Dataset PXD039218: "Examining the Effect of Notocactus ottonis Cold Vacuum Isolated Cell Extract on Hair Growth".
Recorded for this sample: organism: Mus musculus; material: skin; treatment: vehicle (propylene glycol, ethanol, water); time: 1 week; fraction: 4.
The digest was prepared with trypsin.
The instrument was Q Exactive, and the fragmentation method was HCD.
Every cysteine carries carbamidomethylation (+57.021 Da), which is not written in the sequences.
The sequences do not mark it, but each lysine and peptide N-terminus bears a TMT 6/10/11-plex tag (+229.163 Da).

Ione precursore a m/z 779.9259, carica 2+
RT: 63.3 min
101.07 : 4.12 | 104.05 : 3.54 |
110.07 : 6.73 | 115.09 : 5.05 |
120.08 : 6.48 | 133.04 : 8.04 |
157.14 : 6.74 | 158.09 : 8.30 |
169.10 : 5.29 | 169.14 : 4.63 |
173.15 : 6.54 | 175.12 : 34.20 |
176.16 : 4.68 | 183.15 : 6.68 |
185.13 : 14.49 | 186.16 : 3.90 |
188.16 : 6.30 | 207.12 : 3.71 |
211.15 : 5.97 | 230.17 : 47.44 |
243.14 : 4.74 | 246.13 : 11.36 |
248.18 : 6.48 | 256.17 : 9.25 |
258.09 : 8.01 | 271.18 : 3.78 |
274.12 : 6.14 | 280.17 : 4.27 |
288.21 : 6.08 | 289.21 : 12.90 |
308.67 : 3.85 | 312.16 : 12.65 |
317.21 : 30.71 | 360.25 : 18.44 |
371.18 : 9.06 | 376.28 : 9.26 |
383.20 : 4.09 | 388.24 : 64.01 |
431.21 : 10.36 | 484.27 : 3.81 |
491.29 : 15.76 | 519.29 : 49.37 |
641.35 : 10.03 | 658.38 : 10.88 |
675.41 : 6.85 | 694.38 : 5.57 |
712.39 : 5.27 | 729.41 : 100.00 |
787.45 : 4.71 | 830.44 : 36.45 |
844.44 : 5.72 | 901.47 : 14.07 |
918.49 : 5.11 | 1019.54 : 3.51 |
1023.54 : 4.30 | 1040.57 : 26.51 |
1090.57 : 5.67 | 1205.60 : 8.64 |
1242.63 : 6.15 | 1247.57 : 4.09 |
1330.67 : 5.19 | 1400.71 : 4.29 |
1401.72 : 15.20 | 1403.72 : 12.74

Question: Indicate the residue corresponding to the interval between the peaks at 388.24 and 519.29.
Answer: A residue mass of 131.04, that of methionine (M), matches the observed gap of 131.05.

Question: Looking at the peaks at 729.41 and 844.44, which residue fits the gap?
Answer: Gap 115.03: aspartate (D), residue mass 115.03.

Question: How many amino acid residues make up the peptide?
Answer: Residue count: 12.

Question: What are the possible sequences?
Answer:
1. SAMPVDAPLCLR	99%

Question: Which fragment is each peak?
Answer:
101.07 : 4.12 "?" | 104.05 : 3.54 "immonium M" |
110.07 : 6.73 "?" | 115.09 : 5.05 "?" |
120.08 : 6.48 "?" | 133.04 : 8.04 "immonium C(cam)" |
157.14 : 6.74 "?" | 158.09 : 8.30 "y1-NH3" |
169.10 : 5.29 "internal AP" | 169.14 : 4.63 "?" |
173.15 : 6.54 "?" | 175.12 : 34.20 "y1" |
176.16 : 4.68 "?" | 183.15 : 6.68 "internal PL-CO" |
185.13 : 14.49 "?" | 186.16 : 3.90 "?" |
188.16 : 6.30 "?" | 207.12 : 3.71 "?" |
211.15 : 5.97 "internal PL" | 230.17 : 47.44 "cleaved tag" |
243.14 : 4.74 "?" | 246.13 : 11.36 "internal LC-CO" |
248.18 : 6.48 "?" | 256.17 : 9.25 "?" |
258.09 : 8.01 "?" | 271.18 : 3.78 "y2-NH3" |
274.12 : 6.14 "internal LC" | 280.17 : 4.27 "?" |
288.21 : 6.08 "y2" | 289.21 : 12.90 "a1" |
308.67 : 3.85 "?" | 312.16 : 12.65 "internal PVD" |
317.21 : 30.71 "b1" | 360.25 : 18.44 "a2" |
371.18 : 9.06 "internal PLC" | 376.28 : 9.26 "?" |
383.20 : 4.09 "internal PVDA" | 388.24 : 64.01 "b2" |
431.21 : 10.36 "y3-NH3" | 484.27 : 3.81 "internal PLCL" |
491.29 : 15.76 "a3" | 519.29 : 49.37 "b3" |
641.35 : 10.03 "y5-NH3" | 658.38 : 10.88 "y5" |
675.41 : 6.85 "?" | 694.38 : 5.57 "?" |
712.39 : 5.27 "y6-NH3" | 729.41 : 100.00 "y6" |
787.45 : 4.71 "?" | 830.44 : 36.45 "b6" |
844.44 : 5.72 "y7" | 901.47 : 14.07 "b7" |
918.49 : 5.11 "?" | 1019.54 : 3.51 "?" |
1023.54 : 4.30 "y9-NH3" | 1040.57 : 26.51 "y9" |
1090.57 : 5.67 "?" | 1205.60 : 8.64 "?" |
1242.63 : 6.15 "?" | 1247.57 : 4.09 "?" |
1330.67 : 5.19 "?" | 1400.71 : 4.29 "?" |
1401.72 : 15.20 "?" | 1403.72 : 12.74 "?"

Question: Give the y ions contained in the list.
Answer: y1, y2, y5, y6, y7 and y9.

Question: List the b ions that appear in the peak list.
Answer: b1, b2, b3, b6 and b7.

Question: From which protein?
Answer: Fibromodulin (Fmod, P50608, Mus musculus), residues 358 to 369.

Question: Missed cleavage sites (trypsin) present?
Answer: No site was missed.